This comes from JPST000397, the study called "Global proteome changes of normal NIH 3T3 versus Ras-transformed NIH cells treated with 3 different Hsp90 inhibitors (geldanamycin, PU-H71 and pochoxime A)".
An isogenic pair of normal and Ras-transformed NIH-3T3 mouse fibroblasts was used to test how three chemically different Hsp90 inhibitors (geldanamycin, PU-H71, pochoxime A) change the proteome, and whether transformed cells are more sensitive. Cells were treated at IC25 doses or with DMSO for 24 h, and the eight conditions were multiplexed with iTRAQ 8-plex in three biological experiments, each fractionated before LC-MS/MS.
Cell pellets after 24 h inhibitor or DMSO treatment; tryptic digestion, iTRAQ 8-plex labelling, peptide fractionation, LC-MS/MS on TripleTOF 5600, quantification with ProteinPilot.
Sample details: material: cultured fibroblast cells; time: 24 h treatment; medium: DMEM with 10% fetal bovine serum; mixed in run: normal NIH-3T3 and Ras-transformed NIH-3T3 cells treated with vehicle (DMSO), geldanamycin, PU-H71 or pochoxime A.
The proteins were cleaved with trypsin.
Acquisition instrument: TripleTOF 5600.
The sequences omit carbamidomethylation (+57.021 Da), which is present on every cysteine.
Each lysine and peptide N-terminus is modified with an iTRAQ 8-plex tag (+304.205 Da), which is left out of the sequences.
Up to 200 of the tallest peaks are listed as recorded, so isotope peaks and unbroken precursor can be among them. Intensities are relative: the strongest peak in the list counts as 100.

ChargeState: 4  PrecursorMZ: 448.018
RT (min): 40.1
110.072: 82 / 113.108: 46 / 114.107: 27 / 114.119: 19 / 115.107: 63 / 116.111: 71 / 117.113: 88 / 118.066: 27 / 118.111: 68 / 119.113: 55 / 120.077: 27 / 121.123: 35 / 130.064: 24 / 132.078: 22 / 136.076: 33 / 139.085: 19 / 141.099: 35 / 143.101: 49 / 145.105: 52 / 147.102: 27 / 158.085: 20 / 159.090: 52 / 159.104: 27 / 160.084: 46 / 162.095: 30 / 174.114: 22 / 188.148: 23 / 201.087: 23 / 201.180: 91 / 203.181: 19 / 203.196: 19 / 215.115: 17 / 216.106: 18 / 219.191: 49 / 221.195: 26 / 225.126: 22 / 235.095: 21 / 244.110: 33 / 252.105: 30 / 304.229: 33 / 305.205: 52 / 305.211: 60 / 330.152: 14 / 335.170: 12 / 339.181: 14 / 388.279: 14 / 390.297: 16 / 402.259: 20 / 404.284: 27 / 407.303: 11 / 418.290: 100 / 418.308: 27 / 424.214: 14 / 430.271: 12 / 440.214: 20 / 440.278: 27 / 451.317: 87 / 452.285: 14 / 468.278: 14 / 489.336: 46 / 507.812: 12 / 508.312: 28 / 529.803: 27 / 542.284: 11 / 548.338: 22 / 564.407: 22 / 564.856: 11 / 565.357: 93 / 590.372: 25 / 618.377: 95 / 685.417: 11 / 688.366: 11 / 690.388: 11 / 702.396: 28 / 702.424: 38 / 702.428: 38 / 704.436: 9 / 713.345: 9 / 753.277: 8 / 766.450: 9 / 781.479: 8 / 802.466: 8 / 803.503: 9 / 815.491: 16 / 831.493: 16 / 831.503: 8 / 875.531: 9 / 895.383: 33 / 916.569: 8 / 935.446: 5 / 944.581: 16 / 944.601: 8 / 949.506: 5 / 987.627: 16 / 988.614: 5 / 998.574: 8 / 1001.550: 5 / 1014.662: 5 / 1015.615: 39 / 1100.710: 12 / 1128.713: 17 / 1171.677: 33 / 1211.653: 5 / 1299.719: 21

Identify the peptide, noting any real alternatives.
LAELGWLHNK
Posterior probability: 99%

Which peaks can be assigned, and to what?
110.072 H immonium, 113.108 tag reporter, 114.107 tag reporter, 114.119 tag reporter, 115.107 tag reporter, 116.111 tag reporter, 117.113 tag reporter, 118.111 tag reporter, 119.113 tag reporter, 159.090 W immonium, 305.211 intact tag, 390.297 a_1+, 418.290 b_1+, 451.317 y_1+, 489.336 b_2+, 529.803 y_6++, 548.338 y_2-NH3+, 565.357 y_2+, 590.372 a_3+, 618.377 b_3+, 702.424 y_3+, 815.491 y_4+, 1171.677 y_7+

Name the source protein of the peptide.
Gamma-tubulin complex component 3 (Tubgcp3, P58854), residues 292 to 301.

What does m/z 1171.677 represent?
At m/z 1171.677: y_7+, corresponding to the last 7 residues (LGWLHNK), charge 1+.

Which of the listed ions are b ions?
b1, b2 and b3.

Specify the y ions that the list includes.
y1, y2, y3, y4, y6 and y7.